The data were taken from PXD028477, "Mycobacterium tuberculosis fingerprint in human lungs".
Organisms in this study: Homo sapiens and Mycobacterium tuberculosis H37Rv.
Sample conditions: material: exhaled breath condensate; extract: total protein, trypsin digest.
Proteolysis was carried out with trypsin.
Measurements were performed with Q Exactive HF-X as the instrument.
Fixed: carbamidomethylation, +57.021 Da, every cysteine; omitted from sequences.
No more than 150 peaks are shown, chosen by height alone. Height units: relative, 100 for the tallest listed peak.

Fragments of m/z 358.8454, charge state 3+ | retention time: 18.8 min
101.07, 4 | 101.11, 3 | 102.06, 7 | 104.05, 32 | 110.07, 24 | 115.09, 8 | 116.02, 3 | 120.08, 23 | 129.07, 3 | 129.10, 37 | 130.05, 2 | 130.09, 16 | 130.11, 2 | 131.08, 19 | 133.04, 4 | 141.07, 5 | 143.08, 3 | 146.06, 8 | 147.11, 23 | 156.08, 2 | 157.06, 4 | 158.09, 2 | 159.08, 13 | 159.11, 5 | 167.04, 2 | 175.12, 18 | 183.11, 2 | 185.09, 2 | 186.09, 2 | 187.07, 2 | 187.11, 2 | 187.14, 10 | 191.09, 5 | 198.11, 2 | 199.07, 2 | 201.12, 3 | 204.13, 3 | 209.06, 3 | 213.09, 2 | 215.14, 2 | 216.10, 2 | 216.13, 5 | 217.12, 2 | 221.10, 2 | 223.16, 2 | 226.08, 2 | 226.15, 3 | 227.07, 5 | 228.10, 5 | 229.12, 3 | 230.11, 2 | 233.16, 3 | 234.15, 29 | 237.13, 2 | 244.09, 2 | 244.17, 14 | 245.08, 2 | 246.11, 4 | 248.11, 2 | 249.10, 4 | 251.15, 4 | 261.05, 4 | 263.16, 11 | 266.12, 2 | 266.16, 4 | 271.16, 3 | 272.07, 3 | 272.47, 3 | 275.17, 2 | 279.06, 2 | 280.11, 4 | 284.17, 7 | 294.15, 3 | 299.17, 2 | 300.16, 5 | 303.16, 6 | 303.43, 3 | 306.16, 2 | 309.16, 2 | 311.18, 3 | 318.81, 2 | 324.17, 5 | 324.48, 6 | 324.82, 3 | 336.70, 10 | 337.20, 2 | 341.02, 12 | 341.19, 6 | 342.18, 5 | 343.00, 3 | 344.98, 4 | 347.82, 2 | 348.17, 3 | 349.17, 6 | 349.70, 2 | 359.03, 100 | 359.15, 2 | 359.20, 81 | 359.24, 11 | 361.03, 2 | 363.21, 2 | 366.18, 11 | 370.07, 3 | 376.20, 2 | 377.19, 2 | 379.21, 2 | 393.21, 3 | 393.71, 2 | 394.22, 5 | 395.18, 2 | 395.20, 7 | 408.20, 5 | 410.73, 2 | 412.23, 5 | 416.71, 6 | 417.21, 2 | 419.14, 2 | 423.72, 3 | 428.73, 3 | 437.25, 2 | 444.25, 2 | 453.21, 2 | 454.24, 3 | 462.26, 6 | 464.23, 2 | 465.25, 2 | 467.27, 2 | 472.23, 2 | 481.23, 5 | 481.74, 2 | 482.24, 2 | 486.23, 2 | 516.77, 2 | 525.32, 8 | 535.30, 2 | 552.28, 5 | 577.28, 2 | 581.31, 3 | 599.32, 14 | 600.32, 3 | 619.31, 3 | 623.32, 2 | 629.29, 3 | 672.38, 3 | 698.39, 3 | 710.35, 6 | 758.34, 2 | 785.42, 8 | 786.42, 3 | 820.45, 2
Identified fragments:
ion	m/z
imm. K	101.11
imm. M	104.05
imm. H	110.07
y(1)-H2O	129.10
y(1)-NH3	130.09
y(1)-H2O isotope	130.11
y(1)	147.11
a(2)	191.09
y(2)-H2O	216.13
y(2)-NH3	217.12
int SAS-H2O	228.10
y(2)	234.15
int SAS	246.11
y(5)++	300.16
int SVH-H2O	306.16
int SVH	324.17
y(3)	349.17
y(6)++	349.70
int HLD	366.18
y(7)++	393.21
y(7)++ isotope	393.71
int ASVH	395.20
y(8)++	428.73
int SVHL	437.25
y(4)-H2O	444.25
int HLDS	453.21
y(4)	462.26
int VHLD	465.25
y(5)-H2O	581.31
y(5)	599.32
y(5) isotope	600.32
y(6)	698.39
y(7)	785.42
y(7) isotope	786.42
Putative peptide: MSASVHLDSK (prob. 0.99)
Modifications: none; Calculated monoisotopic mass: 1073.5175 Da; Error: -2.9 ppm; Intensity explained: 30%; Bonds covered: 8 of 9; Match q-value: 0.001; Source protein: Apolipoprotein B-100 (APOB, P04114); Species: Homo sapiens; Neutral mass: 1073.514 Da